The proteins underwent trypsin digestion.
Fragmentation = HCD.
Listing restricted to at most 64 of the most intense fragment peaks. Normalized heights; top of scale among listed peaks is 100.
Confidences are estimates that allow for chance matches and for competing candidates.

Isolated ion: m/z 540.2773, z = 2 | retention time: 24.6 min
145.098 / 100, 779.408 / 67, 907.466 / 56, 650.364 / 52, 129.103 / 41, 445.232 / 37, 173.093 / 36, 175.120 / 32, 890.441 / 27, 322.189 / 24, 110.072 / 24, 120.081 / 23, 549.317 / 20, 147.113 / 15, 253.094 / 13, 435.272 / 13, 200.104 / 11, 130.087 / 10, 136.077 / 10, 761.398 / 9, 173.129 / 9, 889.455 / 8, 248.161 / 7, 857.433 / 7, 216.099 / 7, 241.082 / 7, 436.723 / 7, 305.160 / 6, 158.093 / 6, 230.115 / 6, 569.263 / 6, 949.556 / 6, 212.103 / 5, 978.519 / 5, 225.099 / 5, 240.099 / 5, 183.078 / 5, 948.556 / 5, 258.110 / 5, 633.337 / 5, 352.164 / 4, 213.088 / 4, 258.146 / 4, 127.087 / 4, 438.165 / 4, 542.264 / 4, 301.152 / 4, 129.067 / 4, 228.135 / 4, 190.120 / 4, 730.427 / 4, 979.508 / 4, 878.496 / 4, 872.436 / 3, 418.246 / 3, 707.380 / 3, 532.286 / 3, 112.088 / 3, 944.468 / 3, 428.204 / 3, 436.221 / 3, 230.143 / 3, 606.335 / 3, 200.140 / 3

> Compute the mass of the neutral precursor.
A neutral mass of 1078.540 Da follows from (m/z − 1.00728) × 2.

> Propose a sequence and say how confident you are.
TAQETNLFR
Confidence in the match: 99%

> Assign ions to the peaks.
y1 = 175.120, y2 = 322.189, y3 = 435.272, y4 = 549.317, y5 = 650.364, y6 = 779.408, y7 = 907.466, b2 = 173.093, b3 = 301.152, y1-NH3 = 158.093, y2-NH3 = 305.160, y3-NH3 = 418.246, y4-NH3 = 532.286, y5-NH3 = 633.337, y6-H2O = 761.398, y7-H2O = 889.455, y7-NH3 = 890.441, y7-H2O++ = 445.232, a2 = 145.098, int(AQ) = 200.104, int(NL-CO) = 200.140, int(TN) = 216.099, int(NL) = 228.135, int(QE-CO) = 230.115, int(QE-H2O) = 240.099, int(QE) = 258.110, immonium R-NH3 = 112.088, immonium F = 120.081

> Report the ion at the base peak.
m/z 145.098 is labelled a2, which refers to the first 2 residues (TA), charge 1+, minus CO.

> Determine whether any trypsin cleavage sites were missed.
It has none.

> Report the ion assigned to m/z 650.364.
Peak at m/z 650.364, assigned y5: the last 5 residues (TNLFR), charge 1+.

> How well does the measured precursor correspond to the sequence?
Theory gives m/z 540.2776; the error is then -0.6 ppm.